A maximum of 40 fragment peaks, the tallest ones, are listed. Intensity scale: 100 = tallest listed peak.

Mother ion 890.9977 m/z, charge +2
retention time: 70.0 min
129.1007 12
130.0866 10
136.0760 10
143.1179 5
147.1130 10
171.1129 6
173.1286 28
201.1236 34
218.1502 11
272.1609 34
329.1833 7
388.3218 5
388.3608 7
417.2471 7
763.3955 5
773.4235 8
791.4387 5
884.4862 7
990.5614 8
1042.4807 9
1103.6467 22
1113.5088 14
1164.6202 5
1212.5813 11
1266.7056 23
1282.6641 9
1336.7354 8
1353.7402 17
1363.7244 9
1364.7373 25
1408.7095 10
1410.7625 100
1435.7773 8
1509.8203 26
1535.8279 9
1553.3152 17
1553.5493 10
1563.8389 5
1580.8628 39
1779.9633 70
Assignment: TVAVGSYLVPILEAQAK + a sodium ion in place of a proton (+21.982 Da) (site open)
ID confidence: 0.90
Precursor neutral mass: 1779.981 Da
Peaks accounted for:
129.1007  y1-H2O
130.0866  y1-NH3
136.0760  imm Y
143.1179  int(VA-CO)
147.1130  y1
171.1129  int(VA)
173.1286  a2
201.1236  b2
218.1502  y2
272.1609  b3
329.1833  y3-NH3
417.2471  y4
773.4235  b8-H2O
791.4387  b8
990.5614  y9
1103.6467  y10
1266.7056  y11
1353.7402  y12
1364.7373  b13
1410.7625  y13
1435.7773  b14
1509.8203  y14
1563.8389  b15
1580.8628  y15

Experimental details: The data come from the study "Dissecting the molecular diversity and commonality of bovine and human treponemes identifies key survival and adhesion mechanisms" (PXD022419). Sample conditions: organism: Treponema phagedenis; material: cell pellet. The peptides come from proteins digested with trypsin. Spectra were acquired on Q Exactive.